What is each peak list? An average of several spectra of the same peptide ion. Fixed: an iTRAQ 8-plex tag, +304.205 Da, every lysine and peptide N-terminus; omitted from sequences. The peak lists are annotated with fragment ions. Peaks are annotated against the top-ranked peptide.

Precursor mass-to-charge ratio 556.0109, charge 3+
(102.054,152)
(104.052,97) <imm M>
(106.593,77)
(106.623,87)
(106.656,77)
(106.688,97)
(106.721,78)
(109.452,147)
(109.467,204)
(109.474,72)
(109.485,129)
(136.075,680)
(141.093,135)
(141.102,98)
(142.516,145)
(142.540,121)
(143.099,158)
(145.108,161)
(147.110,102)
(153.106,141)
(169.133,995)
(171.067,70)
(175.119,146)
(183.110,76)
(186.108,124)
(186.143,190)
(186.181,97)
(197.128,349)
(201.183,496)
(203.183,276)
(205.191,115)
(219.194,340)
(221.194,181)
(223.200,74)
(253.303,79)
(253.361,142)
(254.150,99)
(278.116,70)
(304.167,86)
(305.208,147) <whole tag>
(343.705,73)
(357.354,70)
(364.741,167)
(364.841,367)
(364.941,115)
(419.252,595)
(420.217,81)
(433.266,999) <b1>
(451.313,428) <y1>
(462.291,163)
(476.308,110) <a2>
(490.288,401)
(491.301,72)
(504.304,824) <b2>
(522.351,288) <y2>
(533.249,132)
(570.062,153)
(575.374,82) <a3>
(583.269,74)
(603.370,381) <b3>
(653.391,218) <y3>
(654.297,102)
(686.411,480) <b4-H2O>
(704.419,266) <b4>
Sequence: QAVTIPVMAK
Match confidence: 0.99
Runners-up: -
Modified residues: only the fixed ones; Formula: C61[13C]14H132N18[15N]2O19S; Calculated monoisotopic mass: 1665.0109 Da; Explained intensity: 31%; Bonds covered: 7 of 9; Order not shown by the fragments: I5-V7

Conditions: The sample was prepared from Arabidopsis thaliana. Fragmented by HCD.